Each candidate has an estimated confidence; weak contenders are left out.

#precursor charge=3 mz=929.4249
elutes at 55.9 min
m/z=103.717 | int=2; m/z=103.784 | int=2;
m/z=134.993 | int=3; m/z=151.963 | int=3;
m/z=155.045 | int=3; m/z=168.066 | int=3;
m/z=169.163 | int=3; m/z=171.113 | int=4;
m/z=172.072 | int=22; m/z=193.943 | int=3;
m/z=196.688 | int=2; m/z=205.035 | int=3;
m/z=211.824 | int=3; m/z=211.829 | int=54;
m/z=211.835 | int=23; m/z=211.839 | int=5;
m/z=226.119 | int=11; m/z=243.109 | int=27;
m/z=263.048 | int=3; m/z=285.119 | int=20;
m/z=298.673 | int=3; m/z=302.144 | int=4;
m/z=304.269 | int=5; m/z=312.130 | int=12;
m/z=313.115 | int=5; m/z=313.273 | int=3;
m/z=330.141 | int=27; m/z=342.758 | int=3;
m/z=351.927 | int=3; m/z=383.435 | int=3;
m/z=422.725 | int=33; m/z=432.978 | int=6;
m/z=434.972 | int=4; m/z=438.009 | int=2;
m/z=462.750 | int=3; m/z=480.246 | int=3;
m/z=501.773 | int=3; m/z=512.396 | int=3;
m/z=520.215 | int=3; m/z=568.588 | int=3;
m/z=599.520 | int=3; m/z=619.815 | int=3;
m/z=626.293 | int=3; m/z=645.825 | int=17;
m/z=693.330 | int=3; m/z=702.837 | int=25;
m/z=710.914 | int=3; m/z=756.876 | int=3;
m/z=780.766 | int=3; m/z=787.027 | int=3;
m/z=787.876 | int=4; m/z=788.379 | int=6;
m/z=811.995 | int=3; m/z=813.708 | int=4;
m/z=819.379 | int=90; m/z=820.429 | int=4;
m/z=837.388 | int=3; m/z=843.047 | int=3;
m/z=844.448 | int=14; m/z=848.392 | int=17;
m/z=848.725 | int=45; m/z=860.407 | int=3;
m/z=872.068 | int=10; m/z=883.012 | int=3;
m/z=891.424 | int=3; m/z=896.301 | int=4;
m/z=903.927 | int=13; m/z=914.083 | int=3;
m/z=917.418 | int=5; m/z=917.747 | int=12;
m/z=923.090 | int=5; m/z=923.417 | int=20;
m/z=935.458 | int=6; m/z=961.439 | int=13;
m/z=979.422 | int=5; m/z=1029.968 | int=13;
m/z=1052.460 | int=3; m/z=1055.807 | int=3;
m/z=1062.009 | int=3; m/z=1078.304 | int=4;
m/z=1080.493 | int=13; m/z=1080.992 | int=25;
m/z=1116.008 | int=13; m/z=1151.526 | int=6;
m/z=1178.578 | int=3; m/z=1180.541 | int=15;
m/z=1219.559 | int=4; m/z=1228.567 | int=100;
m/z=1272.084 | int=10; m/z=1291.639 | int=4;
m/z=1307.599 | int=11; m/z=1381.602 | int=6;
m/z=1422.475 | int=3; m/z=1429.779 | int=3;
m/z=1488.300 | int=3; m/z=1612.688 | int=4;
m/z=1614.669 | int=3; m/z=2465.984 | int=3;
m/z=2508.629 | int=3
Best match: GNASPGAATHDSLSDYGPQDSRPTPMR as its M+1 isotope (prob. 0.90)
Molecular formula: C114H177N37O43S
Monoisotopic mass: 2784.2522 Da
Intensity explained: 55%
Cleavages seen: 12 of 26
Species: Homo sapiens
Fragment matches:
m/z 1228.567: y23^2+
m/z 848.725: y24^3+ 13C
m/z 422.725: y7^2+
m/z 330.141: b4
m/z 243.109: b3
m/z 1080.992: y19^2+ 13C
m/z 702.837: y12^2+
m/z 172.072: b2
m/z 923.417: precursor-NH3^3+
m/z 848.392: y24^3+
m/z 844.448: y7
m/z 1116.008: y20^2+
m/z 1080.493: y19^2+
m/z 961.439: y17^2+
m/z 1029.968: y18^2+
m/z 903.927: y16^2+
m/z 312.130: b4-H2O
m/z 226.119: int(PQ)
m/z 1307.599: y25^2+
m/z 872.068: y25^3+
m/z 1272.084: y24^2+
m/z 1381.602: b15
m/z 1151.526: y21^2+
m/z 923.090: precursor-H2O^3+
m/z 313.115: b4-NH3
m/z 979.422: b11
m/z 1219.559: y23-H2O^2+
m/z 302.144: a4
m/z 860.407: y15^2+
m/z 155.045: b2-NH3
m/z 626.293: b8

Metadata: Taxon: Homo sapiens. Sample details: strain: U2OS; material: cells; extract: SUMO-modified peptides enriched; method: Q Exactive HF, unfractionated; fraction: unfractionated. Proteins were digested with trypsin. The method of fragmentation was HCD.